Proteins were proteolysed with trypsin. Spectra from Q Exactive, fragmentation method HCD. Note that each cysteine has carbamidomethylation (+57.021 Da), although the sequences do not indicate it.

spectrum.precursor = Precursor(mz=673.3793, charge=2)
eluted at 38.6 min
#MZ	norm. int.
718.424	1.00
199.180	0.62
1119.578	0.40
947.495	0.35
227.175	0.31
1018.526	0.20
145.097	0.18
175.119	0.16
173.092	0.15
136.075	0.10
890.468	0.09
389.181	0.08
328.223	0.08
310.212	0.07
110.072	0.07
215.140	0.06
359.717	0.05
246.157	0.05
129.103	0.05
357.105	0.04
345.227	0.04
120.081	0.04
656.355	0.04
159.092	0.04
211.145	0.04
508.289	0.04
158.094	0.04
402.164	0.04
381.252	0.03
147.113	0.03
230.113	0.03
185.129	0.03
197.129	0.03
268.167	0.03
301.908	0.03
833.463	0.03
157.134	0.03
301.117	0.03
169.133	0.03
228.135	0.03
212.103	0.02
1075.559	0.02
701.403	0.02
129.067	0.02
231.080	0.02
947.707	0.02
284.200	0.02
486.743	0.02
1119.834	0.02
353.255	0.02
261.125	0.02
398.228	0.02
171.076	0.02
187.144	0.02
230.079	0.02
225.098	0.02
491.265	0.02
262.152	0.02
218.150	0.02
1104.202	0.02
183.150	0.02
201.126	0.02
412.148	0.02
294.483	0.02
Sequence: IITAGGDPLYVAR - near certain
Modified residues: none
Elemental formula: C61H100N16O18
Monoisotopic mass: 1344.7402 Da
Share of listed intensity explained: 82%
Cleavages seen: 10 of 12
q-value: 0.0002
Precursor neutral mass: 1344.744 Da
Assigned peaks: internal AG (129.067), imm(Y) (136.075), internal TA-CO (145.097), y1-NH3 (158.094), internal TA (173.092), y1 (175.119), internal PL-CO (183.150), internal IT-CO (187.144), internal IT-H2O (197.129), a2 (199.180), internal PL (211.145), internal TAG-H2O (212.103), internal IT (215.140), b2 (227.175), internal GGD (230.079), internal TAG (230.113), y2 (246.157), internal AGGD (301.117), b3-H2O (310.212), b3 (328.223), y3 (345.227), y6^2 (359.717), b4-H2O (381.252), y4-NH3 (491.265), y4 (508.289), y6-NH3 (701.403), y6 (718.424), y7 (833.463), y8 (890.468), y9 (947.495), y10 (1018.526), y11 (1119.578)